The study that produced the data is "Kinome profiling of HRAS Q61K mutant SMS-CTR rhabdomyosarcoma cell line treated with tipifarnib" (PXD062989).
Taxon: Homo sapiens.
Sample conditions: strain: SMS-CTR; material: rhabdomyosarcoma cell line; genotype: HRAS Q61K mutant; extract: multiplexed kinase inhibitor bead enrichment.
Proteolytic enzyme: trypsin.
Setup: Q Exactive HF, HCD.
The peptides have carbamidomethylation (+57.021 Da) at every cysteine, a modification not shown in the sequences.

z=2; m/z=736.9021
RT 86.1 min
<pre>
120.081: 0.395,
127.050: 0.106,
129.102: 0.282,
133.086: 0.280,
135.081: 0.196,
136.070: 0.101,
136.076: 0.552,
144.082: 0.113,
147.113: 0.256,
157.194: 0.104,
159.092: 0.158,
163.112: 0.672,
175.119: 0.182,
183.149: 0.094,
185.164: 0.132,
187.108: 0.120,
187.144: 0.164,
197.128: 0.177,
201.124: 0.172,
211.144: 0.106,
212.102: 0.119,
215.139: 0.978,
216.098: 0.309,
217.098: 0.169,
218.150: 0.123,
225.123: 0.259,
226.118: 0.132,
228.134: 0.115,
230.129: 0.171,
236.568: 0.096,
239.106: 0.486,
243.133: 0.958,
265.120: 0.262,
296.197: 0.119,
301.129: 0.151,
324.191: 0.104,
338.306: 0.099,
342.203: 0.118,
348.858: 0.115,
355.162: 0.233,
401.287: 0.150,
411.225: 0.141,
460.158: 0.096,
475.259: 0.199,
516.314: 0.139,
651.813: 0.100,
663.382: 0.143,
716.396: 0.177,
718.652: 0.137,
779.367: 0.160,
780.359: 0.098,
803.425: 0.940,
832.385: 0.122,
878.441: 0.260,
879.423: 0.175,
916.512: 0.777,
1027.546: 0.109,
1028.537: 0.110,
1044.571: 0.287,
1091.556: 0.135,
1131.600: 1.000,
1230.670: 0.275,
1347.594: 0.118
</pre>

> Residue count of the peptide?
It has 13 residues.

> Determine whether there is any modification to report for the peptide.
No reportable modification.

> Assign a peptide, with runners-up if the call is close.
ELVSQISAEDLLR
Match confidence: 99%

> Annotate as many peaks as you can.
y1 = 175.119, y3 = 401.287, y4 = 516.314, y6 = 716.396, y7 = 803.425, y8 = 916.512, y9 = 1044.571, y10 = 1131.600, y11 = 1230.670, b2 = 243.133, b3 = 342.203, y9-NH3 = 1027.546, b2-H2O = 225.123, b3-H2O = 324.191, b4-H2O = 411.225, a2 = 215.139, int. VS = 187.108, int. IS = 201.124, int. SQ = 216.098

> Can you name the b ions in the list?
b2 and b3.

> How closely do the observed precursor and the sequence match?
The deviation from the calculated m/z of 736.9014 is +1.0 ppm.

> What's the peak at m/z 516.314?
You are looking at y4 at m/z 516.314, which corresponds to the last 4 residues (DLLR), charge 1+.

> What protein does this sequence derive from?
Ephrin type-B receptor 4 (EPHB4, P54760), residues 937 to 949.